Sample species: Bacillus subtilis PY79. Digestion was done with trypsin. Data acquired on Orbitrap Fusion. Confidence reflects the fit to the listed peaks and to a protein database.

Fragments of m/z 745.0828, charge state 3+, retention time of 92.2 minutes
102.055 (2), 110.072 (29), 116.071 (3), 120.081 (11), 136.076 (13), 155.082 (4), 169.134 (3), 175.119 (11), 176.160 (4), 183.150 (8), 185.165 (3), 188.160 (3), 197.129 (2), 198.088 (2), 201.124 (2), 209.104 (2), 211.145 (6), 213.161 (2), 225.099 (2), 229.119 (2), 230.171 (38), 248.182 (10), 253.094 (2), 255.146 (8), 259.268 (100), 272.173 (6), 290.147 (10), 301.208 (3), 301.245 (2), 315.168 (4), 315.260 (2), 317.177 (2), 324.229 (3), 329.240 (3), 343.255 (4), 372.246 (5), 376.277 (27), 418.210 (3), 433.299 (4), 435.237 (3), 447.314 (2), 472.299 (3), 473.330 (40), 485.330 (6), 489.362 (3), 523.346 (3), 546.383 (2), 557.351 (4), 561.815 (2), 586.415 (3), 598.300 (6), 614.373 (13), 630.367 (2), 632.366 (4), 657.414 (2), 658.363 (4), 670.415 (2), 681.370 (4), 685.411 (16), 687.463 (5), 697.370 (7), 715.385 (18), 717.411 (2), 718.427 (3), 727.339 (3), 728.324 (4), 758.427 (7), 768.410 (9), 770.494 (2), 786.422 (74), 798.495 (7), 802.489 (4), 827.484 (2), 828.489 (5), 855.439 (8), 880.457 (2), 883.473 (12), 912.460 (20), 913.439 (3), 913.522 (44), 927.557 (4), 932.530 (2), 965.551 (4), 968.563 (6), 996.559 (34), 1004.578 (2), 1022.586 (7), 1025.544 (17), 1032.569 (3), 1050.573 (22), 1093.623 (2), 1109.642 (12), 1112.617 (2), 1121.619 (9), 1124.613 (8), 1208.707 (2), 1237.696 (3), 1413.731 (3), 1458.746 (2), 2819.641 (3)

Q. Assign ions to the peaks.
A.
* 175.119 = y1+
* 272.173 = y2+
* 435.237 = y3+
* 598.300 = y4+
* 697.370 = y5+
* 768.410 = y6+
* 855.439 = y7+
* 912.460 = y8+
* 1025.544 = y9+
* 1124.613 = y10+
* 1237.696 = y11+
* 343.255 = b1+
* 472.299 = b2+
* 658.363 = b4+
* 715.385 = b5+
* 786.422 = b6+
* 883.473 = b7+
* 996.559 = b8+
* 1109.642 = b9+
* 1208.707 = b10+
* 255.146 = y2-NH3+
* 418.210 = y3-NH3+
* 315.260 = a1+
* 630.367 = a4+
* 758.427 = a6+
* 968.563 = a8+
* 315.168 = int. GSAV
* 324.229 = int. PIL
* 102.055 = imm(E)
* 136.076 = imm(Y)
* 230.171 = cleaved tag

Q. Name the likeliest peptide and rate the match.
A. [TMT6plex]-IEGEGAPILVIGSAVYYPR (confidence 99%)

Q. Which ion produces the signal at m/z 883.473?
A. mz=883.473; ion=b7+; description=the first 7 residues (IEGEGAP), charge 1+

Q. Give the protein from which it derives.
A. AB hydrolase superfamily protein YclE (yclE, P94407), residues 18 to 36.

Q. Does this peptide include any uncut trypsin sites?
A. None present.